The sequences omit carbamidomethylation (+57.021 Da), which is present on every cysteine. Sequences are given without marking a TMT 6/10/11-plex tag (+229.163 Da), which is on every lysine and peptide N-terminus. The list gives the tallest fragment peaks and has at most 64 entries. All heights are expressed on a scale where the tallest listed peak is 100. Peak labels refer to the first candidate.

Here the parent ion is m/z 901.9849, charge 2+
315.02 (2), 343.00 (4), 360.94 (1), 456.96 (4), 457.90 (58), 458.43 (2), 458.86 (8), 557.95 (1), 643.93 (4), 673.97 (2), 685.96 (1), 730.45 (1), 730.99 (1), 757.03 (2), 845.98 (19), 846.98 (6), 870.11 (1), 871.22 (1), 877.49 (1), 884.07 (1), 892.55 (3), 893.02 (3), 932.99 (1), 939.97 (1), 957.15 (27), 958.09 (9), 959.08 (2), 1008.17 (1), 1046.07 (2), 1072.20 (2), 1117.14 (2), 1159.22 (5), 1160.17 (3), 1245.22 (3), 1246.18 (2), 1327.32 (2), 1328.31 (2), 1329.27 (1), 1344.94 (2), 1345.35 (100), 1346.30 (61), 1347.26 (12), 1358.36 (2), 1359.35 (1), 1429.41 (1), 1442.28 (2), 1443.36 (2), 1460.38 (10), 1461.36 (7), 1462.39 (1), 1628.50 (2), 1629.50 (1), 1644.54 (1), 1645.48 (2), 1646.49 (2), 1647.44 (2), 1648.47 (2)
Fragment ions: 957.15 = y9 | 1159.22 = y11 | 1345.35 = y12 | 1460.38 = y13 | 343.00 = b1 | 457.90 = b2 | 643.93 = b3 | 845.98 = b5 | 1117.14 = b8 | 1245.22 = b9 | 1328.31 = y12-NH3 | 892.55 = p-H2O++ | 846.98 = b5 isotope | 958.09 = y9 isotope | 1160.17 = y11 isotope | 1246.18 = b9 isotope | 1329.27 = y12-NH3 isotope | 1346.30 = y12 isotope | 1461.36 = y13 isotope
Call: LDWSDSLAQLAQAR [very strong]
Mods: only the fixed ones
Theoretical neutral mass: 1801.9526 Da
Precursor error: +1.5 ppm
Explained intensity: 80%
Backbone bonds with an ion: 6 of 13
Order not fixed by the main ion series: S4-D5, S6-A8, L10-R14

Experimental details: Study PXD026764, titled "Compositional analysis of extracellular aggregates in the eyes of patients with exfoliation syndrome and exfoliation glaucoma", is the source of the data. The material is from Homo sapiens. The sample: material: lens capsule; fraction: 29% acetonitrile elution step. The peptides come from proteins digested with trypsin. The peptide ions were fragmented by CID; the mass spectrometer was Orbitrap Fusion. Expect fragment mass errors of up to 0.5 m/z.